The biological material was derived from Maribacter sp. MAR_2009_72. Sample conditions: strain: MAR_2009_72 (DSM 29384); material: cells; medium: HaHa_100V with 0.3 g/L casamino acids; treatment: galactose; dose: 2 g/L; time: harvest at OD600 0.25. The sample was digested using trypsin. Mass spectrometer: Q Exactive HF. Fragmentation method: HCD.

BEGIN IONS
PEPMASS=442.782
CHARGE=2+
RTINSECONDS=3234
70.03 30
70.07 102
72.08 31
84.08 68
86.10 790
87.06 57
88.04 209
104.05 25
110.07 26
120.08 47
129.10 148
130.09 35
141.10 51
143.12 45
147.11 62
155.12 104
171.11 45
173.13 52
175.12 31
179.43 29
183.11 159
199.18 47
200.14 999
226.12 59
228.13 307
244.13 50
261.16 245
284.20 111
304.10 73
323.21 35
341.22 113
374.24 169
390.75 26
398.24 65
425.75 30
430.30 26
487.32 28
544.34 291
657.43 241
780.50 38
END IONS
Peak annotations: 84.08 Imm-K-NH3, 86.10 Imm-L/I, 87.06 a1, 129.10 y1-H2O, 130.09 y1-NH3, 143.12 internal LG-CO, 147.11 y1, 171.11 internal LG, 200.14 a2, 228.13 b2, 244.13 y2-NH3, 261.16 y2, 284.20 internal LLG, 323.21 b3-H2O, 341.22 b3, 374.24 y3, 398.24 b4, 487.32 y4, 544.34 y5, 657.43 y6
Proposed peptide: NLLGILNK [99%]
PTMs: none
Monoisotopic mass: 883.5491 Da
Cleavages seen: 6 of 7
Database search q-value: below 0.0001
Source protein: Glucose-1-phosphate thymidylyltransferase (SAMN05192545_3385, A0ABY0UX47)
Position in protein: 280-287
Order not fixed by the main ion series: N1-L2